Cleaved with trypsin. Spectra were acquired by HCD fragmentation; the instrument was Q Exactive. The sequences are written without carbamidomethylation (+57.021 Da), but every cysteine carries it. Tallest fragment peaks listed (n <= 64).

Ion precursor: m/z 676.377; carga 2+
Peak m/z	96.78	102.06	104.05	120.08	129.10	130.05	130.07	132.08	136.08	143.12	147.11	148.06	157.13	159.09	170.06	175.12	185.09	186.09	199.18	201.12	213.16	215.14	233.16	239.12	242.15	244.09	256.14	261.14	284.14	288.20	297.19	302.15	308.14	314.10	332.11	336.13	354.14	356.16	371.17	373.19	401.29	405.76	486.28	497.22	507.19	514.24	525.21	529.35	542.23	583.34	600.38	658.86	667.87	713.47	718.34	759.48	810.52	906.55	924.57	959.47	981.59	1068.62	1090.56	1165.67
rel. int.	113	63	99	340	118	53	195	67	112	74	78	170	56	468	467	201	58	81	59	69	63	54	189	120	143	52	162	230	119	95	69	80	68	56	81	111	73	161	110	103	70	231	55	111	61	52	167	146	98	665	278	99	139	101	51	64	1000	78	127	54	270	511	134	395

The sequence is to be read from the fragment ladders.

With m/z 676.377 and charge 2+, the precursor has a neutral mass of 1350.739 Da.

y ladder (C-terminus first), start = water + proton (19.018):
y1 175.12: +156.10 = R
y2 288.20: +113.08 = L/I
y3 401.29: +113.09 = L/I
y4 529.35: +128.06 = Q
y5 600.38: +71.03 = A
y6 713.47: +113.09 = L/I
y7 810.52: +97.05 = P
y8 924.57: +114.05 = N
y9 981.59: +57.02 = G
y10 1068.62: +87.03 = S
y11 1165.67: +97.05 = P
Intact peptide (MH+) less the final y ion: 186.08 = W

b series, N-terminal residue first, counted from a proton (1.007):
b2 284.14: +283.13 = a gap that could be P + W
b3 371.17: +87.03 = S
b5 542.23: +171.06 = a gap that could be G + N

This spectrum was matched to WPSGNPLAQILR, which has a computed mass of 1350.741 Da. The steps do not tell L from I, so the letters chosen there are not shown by the ladders.

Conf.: secure, 99%
Fragment annotation:
- y_1, 175.12
- y_2, 288.20
- y_3, 401.29
- y_4, 529.35
- y_5, 600.38
- y_6, 713.47
- y_7, 810.52
- y_7++, 405.76
- y_8, 924.57
- y_9, 981.59
- y_10, 1068.62
- y_11, 1165.67
- y_11++, 583.34
- b_2, 284.14
- b_3, 371.17
- b_5, 542.23
- b_5-NH3, 525.21
- a_2, 256.14
- a_5, 514.24
- prec-NH3++, 667.87
- internal PS, 185.09
- internal QI, 242.15
- internal PSGN, 356.16
- imm. W, 159.09